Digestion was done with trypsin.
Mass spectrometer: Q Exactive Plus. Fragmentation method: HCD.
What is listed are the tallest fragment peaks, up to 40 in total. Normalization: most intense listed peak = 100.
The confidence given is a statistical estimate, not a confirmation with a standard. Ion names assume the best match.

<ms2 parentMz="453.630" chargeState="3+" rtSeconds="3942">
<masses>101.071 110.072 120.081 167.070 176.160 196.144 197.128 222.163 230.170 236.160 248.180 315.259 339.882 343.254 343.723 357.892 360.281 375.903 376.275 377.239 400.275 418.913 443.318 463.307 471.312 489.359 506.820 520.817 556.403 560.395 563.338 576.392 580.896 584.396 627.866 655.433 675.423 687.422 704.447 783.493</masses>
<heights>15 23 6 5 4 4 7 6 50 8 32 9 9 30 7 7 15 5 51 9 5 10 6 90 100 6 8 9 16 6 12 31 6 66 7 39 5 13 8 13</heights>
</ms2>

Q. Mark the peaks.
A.
376.275 y1 +K(tmt)
463.307 y2 +S
576.392 y3 +L
704.447 y4 +Q
343.254 b1 +(tmt)-I
471.312 b2 +Q
584.396 b3 +L
655.433 b4 +A
783.493 b5 +Q
687.422 y4-NH3
343.723 y4-H2O++
315.259 a1
443.318 a2
556.403 a3
101.071 immonium Q
230.170 whole tag

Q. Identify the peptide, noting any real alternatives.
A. (tmt)-IQLAQLSK(tmt) - 0.99

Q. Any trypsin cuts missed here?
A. Zero.

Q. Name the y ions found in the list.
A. y1, y2, y3 and y4.

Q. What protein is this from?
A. Carabin (Tbc1d10c, Q8C9V1), residues 346 to 353.